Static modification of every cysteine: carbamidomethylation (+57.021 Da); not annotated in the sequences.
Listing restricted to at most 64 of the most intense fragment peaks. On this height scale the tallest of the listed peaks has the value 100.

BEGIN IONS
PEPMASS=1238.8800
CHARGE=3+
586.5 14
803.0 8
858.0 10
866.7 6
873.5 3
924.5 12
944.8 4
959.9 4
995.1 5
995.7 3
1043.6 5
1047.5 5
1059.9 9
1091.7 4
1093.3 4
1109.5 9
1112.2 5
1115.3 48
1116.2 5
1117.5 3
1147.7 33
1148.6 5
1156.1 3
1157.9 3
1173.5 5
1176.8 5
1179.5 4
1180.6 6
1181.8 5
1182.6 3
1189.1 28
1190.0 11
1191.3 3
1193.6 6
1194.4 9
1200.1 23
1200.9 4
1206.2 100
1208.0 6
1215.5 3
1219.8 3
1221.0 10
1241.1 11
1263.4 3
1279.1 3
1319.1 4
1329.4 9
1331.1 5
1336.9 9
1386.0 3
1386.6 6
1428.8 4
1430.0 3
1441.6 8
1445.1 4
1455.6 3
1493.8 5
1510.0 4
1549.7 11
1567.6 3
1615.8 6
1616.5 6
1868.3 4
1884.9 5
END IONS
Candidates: no confident match
Observed mass: 3713.618 Da

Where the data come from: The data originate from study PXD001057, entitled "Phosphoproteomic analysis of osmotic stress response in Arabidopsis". Sample source (organism): Arabidopsis thaliana. Sample conditions: strain: Columbia-0; genotype: wild type; time: 10 d growth, 5 min treatment; medium: modified Murashige and Skoog liquid medium with 1% sucrose; extract: soluble fraction, phosphopeptides enriched by TiO2; fraction: SCX fraction 7. Acquisition instrument: LTQ Orbitrap. Fragment m/z values are accurate only to about 0.5.